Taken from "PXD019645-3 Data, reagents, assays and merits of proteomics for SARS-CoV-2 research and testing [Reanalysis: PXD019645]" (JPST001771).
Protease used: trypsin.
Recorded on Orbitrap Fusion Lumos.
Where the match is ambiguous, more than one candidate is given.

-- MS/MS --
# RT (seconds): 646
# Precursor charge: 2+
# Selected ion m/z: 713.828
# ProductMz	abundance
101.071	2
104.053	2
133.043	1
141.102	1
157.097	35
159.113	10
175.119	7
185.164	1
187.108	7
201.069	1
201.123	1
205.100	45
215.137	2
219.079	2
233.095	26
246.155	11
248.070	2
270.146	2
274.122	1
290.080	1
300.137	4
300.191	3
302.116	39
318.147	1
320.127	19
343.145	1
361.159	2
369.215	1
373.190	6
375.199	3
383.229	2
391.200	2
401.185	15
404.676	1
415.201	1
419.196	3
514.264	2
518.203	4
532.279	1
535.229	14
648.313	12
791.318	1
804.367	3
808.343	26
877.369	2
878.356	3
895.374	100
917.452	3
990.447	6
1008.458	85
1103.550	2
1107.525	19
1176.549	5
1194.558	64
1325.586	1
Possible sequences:
1) TMSVLSC[Carbamidomethyl]IC[Carbamidomethyl]EAR 99%
PTMs: carbamidomethylation on C7 and carbamidomethylation on C9
Cleavages seen: 10 of 11
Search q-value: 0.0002
Measured neutral mass: 1425.641 Da
Stretches of unproven order: T1-M2
Fragment annotation: 104.053 [immonium M], 133.043 [immonium C(cam)], 159.113 [int(SV-28)], 175.119 [y1], 187.108 [int(SV)], 201.069 [int(MS-18)], 201.123 [int(LS)], 205.100 [a2], 219.079 [int(MS)], 233.095 [b2], 246.155 [y2], 248.070 [int(SC[Carbamidomethyl])], 274.122 [int(C[Carbamidomethyl]I)], 290.080 [int(C[Carbamidomethyl]E)], 300.137 [int(MSV-18)], 300.191 [int(SVL)], 302.116 [b3-18], 318.147 [int(MSV)], 320.127 [b3], 375.199 [y3], 391.200 [a4], 401.185 [b4-18], 404.676 [y6^2], 419.196 [b4], 514.264 [b5-18], 518.203 [y4-17], 532.279 [b5], 535.229 [y4], 648.313 [y5], 791.318 [y6-17], 808.343 [y6], 877.369 [y7-18], 878.356 [y7-17], 895.374 [y7], 990.447 [y8-18], 1008.458 [y8], 1107.525 [y9], 1176.549 [y10-18], 1194.558 [y10]